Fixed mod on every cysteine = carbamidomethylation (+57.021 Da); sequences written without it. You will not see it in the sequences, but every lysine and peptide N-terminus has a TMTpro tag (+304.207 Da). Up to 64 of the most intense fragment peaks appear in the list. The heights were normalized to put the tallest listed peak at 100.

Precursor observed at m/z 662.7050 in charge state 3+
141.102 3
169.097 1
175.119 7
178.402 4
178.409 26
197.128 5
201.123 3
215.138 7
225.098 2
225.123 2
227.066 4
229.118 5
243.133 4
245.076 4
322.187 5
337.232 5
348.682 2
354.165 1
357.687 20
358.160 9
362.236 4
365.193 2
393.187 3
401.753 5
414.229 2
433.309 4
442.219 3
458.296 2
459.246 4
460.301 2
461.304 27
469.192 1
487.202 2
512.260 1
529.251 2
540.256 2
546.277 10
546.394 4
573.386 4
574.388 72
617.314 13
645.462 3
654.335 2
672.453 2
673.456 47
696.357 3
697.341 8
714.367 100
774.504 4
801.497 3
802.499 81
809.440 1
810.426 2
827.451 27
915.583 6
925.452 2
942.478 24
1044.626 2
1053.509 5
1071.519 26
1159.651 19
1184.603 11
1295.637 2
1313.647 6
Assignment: GVLVEIEDLPASHFR [secure, 99%]
Modifications: only the fixed ones
Calculated monoisotopic mass: 1985.0907 Da
Error: +1.3 ppm
Matched intensity: 90%
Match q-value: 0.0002
Protein's organism: Homo sapiens
Precursor neutral mass: 1985.093 Da
Fragment matches:
141.102	internal PA-CO
169.097	internal PA
175.119	y1+
201.123	internal VE-CO
215.138	internal EI-CO
225.098	internal SH
225.123	internal EI-H2O
227.066	internal ED-H2O
229.118	internal VE
243.133	internal EI
245.076	internal ED
322.187	y2+
348.682	y6-H2O++
357.687	y6++
358.160	internal IED
362.236	b1+
393.187	internal PASH
414.229	y7++
433.309	a2+
442.219	y3-NH3+
459.246	y3+
461.304	b2+
487.202	internal EIED
529.251	y4-NH3+
540.256	internal PASHF
546.277	y4+
546.394	a3+
574.388	b3+
617.314	y5+
645.462	a4+
673.456	b4+
696.357	y6-H2O+
697.341	y6-NH3+
714.367	y6+
774.504	a5+
802.499	b5+
809.440	y7-H2O+
810.426	y7-NH3+
827.451	y7+
915.583	b6+
925.452	y8-NH3+
942.478	y8+
1044.626	b7+
1053.509	y9-H2O+
1071.519	y9+
1159.651	b8+
1184.603	y10+
1295.637	y11-H2O+
1313.647	y11+

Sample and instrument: Sample from Homo sapiens. The digesting enzyme was trypsin. Instrument: Orbitrap Fusion Lumos; fragmentation: HCD.